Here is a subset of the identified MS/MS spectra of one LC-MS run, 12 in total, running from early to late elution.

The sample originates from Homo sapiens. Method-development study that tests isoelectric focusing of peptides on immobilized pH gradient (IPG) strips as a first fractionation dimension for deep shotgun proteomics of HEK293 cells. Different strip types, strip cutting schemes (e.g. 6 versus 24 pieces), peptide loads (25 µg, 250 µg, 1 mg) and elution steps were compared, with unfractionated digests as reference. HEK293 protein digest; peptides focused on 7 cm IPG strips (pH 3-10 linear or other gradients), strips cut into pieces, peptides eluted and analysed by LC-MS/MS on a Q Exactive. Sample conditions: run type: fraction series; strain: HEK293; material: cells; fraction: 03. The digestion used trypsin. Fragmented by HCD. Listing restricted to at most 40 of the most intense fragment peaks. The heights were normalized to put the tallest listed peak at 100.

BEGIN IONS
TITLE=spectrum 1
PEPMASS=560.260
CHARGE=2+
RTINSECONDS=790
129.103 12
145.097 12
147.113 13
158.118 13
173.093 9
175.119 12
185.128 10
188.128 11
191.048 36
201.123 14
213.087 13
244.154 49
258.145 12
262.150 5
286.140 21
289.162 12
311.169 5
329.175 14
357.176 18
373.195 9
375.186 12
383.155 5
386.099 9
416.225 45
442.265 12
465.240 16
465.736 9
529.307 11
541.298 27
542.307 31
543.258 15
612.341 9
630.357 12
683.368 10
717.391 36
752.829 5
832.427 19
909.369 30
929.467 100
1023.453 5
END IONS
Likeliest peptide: [Carbamyl]-M[Oxidation]PDSTLPGSR (99%)
Share of listed intensity explained: 44%
Protein match: Prostaglandin F2 receptor negative regulator (PTGFRN, Q9P2B2)
Identified fragments:
| m/z | ion |
|---|---|
| 175.12 | y1 |
| 191.05 | b1 |
| 213.09 | int. PD |
| 262.15 | y2 |
| 416.23 | y4 |
| 465.24 | y9(2+) |
| 529.31 | y5 |
| 612.34 | y6-H2O |
| 630.36 | y6 |
| 717.39 | y7 |
| 832.43 | y8 |
| 929.47 | y9 |

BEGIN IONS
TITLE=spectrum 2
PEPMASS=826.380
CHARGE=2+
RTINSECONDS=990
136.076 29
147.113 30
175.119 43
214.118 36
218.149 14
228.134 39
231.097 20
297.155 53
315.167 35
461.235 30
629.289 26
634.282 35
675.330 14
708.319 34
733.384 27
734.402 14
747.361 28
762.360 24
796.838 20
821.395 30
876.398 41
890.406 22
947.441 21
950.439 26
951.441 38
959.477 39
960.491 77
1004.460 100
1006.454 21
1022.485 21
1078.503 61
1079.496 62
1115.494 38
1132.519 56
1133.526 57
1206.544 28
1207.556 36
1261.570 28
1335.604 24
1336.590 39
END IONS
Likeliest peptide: [Carbamyl]-ALYEQNQSDVNEAK (99%)
Share of listed intensity explained: 34%
Protein match: DNA replication complex GINS protein PSF1 (GINS1, Q14691)
Identified fragments:
| m/z | ion |
|---|---|
| 136.08 | imm(Y) |
| 147.11 | y1 |
| 218.15 | y2 |
| 228.13 | b2 |
| 461.24 | y4 |
| 675.33 | y6 |
| 762.36 | y7 |
| 890.41 | b7 |
| 1004.46 | y9 |
| 1115.49 | y10-NH3 |
| 1132.52 | y10 |
| 1133.53 | y10 iso1 |
| 1261.57 | y11 |

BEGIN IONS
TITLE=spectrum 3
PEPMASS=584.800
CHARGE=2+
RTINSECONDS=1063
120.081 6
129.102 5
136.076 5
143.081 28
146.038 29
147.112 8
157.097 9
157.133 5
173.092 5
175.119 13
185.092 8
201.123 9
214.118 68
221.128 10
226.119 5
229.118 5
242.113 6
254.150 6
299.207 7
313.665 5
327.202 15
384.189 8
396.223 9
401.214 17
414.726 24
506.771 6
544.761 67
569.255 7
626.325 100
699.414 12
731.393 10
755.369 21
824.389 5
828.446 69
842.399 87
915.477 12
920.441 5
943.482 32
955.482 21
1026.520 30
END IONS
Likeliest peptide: [Carbamyl]-VALSEPQPER (99%)
Share of listed intensity explained: 56%
Protein match: Serrate RNA effector molecule homolog (SRRT, Q9BXP5)
Identified fragments:
| m/z | ion |
|---|---|
| 143.08 | b1 |
| 175.12 | y1 |
| 201.12 | int. LS |
| 214.12 | b2 |
| 226.12 | int. PQ |
| 299.21 | a3 |
| 313.67 | y5(2+) |
| 327.20 | b3 |
| 384.19 | y3-NH3 |
| 396.22 | b4-H2O |
| 401.21 | y3 |
| 626.33 | y5 |
| 755.37 | y6 |
| 824.39 | y7-H2O |
| 842.40 | y7 |
| 955.48 | y8 |
| 1026.52 | y9 |

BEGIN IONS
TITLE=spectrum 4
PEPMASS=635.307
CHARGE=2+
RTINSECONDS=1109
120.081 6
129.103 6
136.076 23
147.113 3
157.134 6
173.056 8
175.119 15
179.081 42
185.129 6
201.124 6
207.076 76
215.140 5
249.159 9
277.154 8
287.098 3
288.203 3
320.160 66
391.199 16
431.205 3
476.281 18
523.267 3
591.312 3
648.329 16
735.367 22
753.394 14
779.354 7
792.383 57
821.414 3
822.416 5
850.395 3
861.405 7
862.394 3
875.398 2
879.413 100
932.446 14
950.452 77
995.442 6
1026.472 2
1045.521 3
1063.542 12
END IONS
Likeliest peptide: [Carbamyl]-YLASGSGDTTVR (99%)
Share of listed intensity explained: 88%
Protein match: Notchless protein homolog 1 (NLE1, Q9NVX2)
Identified fragments:
| m/z | ion |
|---|---|
| 136.08 | imm(Y) |
| 157.13 | int. LA-CO |
| 173.06 | int. GD |
| 175.12 | y1 |
| 179.08 | a1 |
| 185.13 | int. LA |
| 201.12 | int. TV |
| 207.08 | b1 |
| 320.16 | b2 |
| 391.20 | b3 |
| 431.21 | y9-H2O(2+) |
| 476.28 | y4 |
| 523.27 | y11-H2O(2+) |
| 591.31 | y5 |
| 648.33 | y6 |
| 735.37 | y7 |
| 792.38 | y8 |
| 861.41 | y9-H2O |
| 862.39 | y9-NH3 |
| 879.41 | y9 |
| 932.45 | y10-H2O |
| 950.45 | y10 |
| 1045.52 | y11-H2O |
| 1063.54 | y11 |

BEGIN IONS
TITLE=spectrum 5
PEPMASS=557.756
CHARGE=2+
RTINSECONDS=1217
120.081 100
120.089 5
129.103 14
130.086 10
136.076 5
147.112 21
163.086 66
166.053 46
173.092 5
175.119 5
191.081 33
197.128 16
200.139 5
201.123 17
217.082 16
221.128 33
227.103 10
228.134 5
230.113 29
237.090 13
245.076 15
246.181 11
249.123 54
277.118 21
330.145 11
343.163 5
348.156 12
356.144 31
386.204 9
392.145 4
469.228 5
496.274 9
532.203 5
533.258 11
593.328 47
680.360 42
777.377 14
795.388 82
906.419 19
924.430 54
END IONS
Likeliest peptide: [Carbamyl]-FEDSPSYVK (99%)
Share of listed intensity explained: 63%
Protein match: SWI/SNF-related matrix-associated actin-dependent regulator of chromatin subfamily A member 5 (SMARCA5, O60264)
Identified fragments:
| m/z | ion |
|---|---|
| 120.08 | imm(F) |
| 129.10 | y1-H2O |
| 130.09 | y1-NH3 |
| 136.08 | imm(Y) |
| 147.11 | y1 |
| 163.09 | a1 |
| 191.08 | b1 |
| 217.08 | int. ED-CO |
| 245.08 | int. ED |
| 246.18 | y2 |
| 330.15 | int. PSY-H2O |
| 348.16 | int. PSY |
| 496.27 | y4 |
| 593.33 | y5 |
| 680.36 | y6 |
| 777.38 | y7-H2O |
| 795.39 | y7 |
| 906.42 | y8-H2O |
| 924.43 | y8 |

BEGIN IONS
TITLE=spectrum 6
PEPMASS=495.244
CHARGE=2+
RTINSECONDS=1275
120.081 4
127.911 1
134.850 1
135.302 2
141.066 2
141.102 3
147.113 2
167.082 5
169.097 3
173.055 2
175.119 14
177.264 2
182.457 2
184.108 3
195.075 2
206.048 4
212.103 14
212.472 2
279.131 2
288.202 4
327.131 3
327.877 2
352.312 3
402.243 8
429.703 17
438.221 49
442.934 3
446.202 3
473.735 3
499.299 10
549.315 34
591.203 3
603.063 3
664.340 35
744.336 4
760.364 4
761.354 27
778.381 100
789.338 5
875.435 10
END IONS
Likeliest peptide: [Carbamyl]-APNDFNLR (99%)
Share of listed intensity explained: 82%
Protein match: Glycogen phosphorylase, liver form (PYGL, P06737)
Identified fragments:
| m/z | ion |
|---|---|
| 120.08 | imm(F) |
| 175.12 | y1 |
| 184.11 | a2 |
| 212.10 | b2 |
| 288.20 | y2 |
| 327.13 | int. PND |
| 402.24 | y3 |
| 429.70 | y7-NH3(2+) |
| 438.22 | y7(2+) |
| 549.32 | y4 |
| 664.34 | y5 |
| 760.36 | y6-H2O |
| 761.35 | y6-NH3 |
| 778.38 | y6 |
| 875.44 | y7 |

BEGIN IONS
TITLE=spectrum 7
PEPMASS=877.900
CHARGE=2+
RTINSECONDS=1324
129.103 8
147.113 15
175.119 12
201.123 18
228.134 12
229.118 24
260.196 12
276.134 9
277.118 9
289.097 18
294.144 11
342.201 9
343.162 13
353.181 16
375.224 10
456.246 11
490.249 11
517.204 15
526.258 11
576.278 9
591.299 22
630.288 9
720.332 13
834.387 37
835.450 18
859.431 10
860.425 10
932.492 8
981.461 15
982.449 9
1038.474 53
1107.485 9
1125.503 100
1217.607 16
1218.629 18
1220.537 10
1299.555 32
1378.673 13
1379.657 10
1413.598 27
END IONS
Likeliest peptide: [Carbamyl]-IDINMSGFNETDDLK (99%)
Share of listed intensity explained: 55%
Protein match: Plastin-3 (PLS3, P13797)
Identified fragments:
| m/z | ion |
|---|---|
| 129.10 | a1 |
| 147.11 | y1 |
| 201.12 | int. DI-CO |
| 228.13 | int. IN |
| 229.12 | int. DI |
| 260.20 | y2 |
| 343.16 | int. DIN |
| 375.22 | y3 |
| 490.25 | y4 |
| 591.30 | y5 |
| 630.29 | b5 |
| 720.33 | y6 |
| 834.39 | y7 |
| 981.46 | y8 |
| 1038.47 | y9 |
| 1107.49 | y10-H2O |
| 1125.50 | y10 |

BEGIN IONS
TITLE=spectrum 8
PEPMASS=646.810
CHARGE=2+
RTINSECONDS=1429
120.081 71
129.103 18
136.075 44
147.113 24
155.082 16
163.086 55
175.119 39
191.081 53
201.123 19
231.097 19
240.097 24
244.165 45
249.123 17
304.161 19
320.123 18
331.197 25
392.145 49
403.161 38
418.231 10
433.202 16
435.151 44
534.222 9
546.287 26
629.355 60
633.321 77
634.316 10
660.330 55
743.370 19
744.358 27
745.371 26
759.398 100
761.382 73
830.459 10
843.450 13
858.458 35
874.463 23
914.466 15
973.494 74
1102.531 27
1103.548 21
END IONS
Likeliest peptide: [Carbamyl]-FEDVVNQSSPK (99%)
Share of listed intensity explained: 48%
Protein match: Nucleolysin TIAR (TIAL1, Q01085)
Identified fragments:
| m/z | ion |
|---|---|
| 120.08 | imm(F) |
| 129.10 | y1-H2O |
| 147.11 | y1 |
| 163.09 | a1 |
| 191.08 | b1 |
| 244.17 | y2 |
| 320.12 | b2 |
| 331.20 | y3 |
| 418.23 | y4 |
| 435.15 | b3 |
| 534.22 | b4 |
| 546.29 | y5 |
| 660.33 | y6 |
| 759.40 | y7 |
| 973.49 | y9 |
| 1102.53 | y10 |

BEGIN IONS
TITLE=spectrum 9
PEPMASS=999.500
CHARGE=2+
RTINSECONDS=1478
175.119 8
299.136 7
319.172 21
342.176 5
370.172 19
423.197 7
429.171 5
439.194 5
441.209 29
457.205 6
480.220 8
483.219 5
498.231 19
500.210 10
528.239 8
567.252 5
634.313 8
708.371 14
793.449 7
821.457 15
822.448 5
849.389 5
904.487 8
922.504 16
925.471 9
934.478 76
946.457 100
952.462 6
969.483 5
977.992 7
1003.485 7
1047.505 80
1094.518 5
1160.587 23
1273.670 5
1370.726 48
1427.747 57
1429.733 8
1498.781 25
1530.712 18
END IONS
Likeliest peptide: [Carbamyl]-SPSGGAAGPLLTPSQSLDGSR (99%)
Share of listed intensity explained: 73%
Protein match: BTB/POZ domain-containing protein KCTD12 (KCTD12, Q96CX2)
Identified fragments:
| m/z | ion |
|---|---|
| 175.12 | y1 |
| 299.14 | int. PSGG |
| 319.17 | y3 |
| 370.17 | int. PSGGA |
| 429.17 | b5 |
| 441.21 | int. PSGGAA |
| 500.21 | b6 |
| 634.31 | y6 |
| 925.47 | y20-H2O(2+) |
| 934.48 | y20(2+) |
| 946.46 | y9 |
| 1047.51 | y10 |
| 1160.59 | y11 |
| 1273.67 | y12 |
| 1370.73 | y13 |
| 1427.75 | y14 |
| 1498.78 | y15 |

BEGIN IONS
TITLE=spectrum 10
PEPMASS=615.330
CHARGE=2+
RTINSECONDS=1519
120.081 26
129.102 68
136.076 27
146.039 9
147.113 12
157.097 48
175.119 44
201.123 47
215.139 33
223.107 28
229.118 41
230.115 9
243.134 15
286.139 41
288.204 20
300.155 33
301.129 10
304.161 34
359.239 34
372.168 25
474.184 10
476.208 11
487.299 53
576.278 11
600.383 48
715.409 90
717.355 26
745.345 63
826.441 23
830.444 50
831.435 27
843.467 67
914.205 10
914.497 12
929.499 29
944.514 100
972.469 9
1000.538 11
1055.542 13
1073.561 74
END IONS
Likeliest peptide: [Carbamyl]-IETQDIQALR (99%)
Share of listed intensity explained: 62%
Protein match: NAD-dependent malic enzyme, mitochondrial (ME2, P23368)
Identified fragments:
| m/z | ion |
|---|---|
| 129.10 | a1 |
| 157.10 | b1 |
| 175.12 | y1 |
| 201.12 | int. DI-CO |
| 229.12 | int. DI |
| 230.12 | int. TQ |
| 286.14 | b2 |
| 288.20 | y2 |
| 359.24 | y3 |
| 474.18 | int. ETQD |
| 487.30 | y4 |
| 600.38 | y5 |
| 715.41 | y6 |
| 826.44 | y7-NH3 |
| 843.47 | y7 |
| 944.51 | y8 |
| 1055.54 | b9 |
| 1073.56 | y9 |

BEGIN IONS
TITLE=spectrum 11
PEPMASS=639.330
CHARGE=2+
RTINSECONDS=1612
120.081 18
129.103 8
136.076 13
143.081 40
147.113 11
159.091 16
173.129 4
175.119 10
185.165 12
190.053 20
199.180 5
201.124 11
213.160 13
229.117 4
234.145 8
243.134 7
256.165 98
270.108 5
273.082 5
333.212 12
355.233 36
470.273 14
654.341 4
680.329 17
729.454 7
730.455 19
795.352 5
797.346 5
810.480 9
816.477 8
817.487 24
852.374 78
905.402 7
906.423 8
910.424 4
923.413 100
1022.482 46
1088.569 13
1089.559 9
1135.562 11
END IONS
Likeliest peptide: [Carbamyl]-VLVAGDTMDSVK (90%)
Share of listed intensity explained: 67%
Protein match: AP-2 complex subunit alpha-2 (AP2A2, O94973)
Identified fragments:
| m/z | ion |
|---|---|
| 129.10 | y1-H2O |
| 143.08 | b1 |
| 147.11 | y1 |
| 185.17 | int. LV-CO |
| 213.16 | int. LV |
| 256.17 | b2 |
| 333.21 | y3 |
| 355.23 | b3 |
| 680.33 | y6 |
| 795.35 | y7 |
| 852.37 | y8 |
| 905.40 | y9-H2O |
| 923.41 | y9 |
| 1022.48 | y10 |
| 1135.56 | y11 |

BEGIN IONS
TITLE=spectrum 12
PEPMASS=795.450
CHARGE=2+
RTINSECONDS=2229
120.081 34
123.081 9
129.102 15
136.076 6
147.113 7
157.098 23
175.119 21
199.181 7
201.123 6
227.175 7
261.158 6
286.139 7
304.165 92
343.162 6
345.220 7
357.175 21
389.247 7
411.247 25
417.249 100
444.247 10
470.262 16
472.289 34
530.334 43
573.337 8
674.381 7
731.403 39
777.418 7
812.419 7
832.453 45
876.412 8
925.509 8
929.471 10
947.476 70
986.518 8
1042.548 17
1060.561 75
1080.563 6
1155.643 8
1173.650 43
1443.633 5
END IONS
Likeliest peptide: [Carbamyl]-LFILLDTGTTPVTR (99%)
Share of listed intensity explained: 83%
Protein match: TATA-binding protein-associated factor 172 (BTAF1, O14981)
Identified fragments:
| m/z | ion |
|---|---|
| 120.08 | imm(F) |
| 129.10 | a1 |
| 157.10 | b1 |
| 175.12 | y1 |
| 199.18 | int. IL-CO |
| 201.12 | int. VT |
| 227.18 | int. IL |
| 261.16 | int. FI |
| 304.17 | b2 |
| 357.18 | int. GTTP |
| 417.25 | b3 |
| 472.29 | y4 |
| 530.33 | b4 |
| 573.34 | y5 |
| 674.38 | y6 |
| 731.40 | y7 |
| 832.45 | y8 |
| 929.47 | y9-H2O |
| 947.48 | y9 |
| 1042.55 | y10-H2O |
| 1060.56 | y10 |
| 1155.64 | y11-H2O |
| 1173.65 | y11 |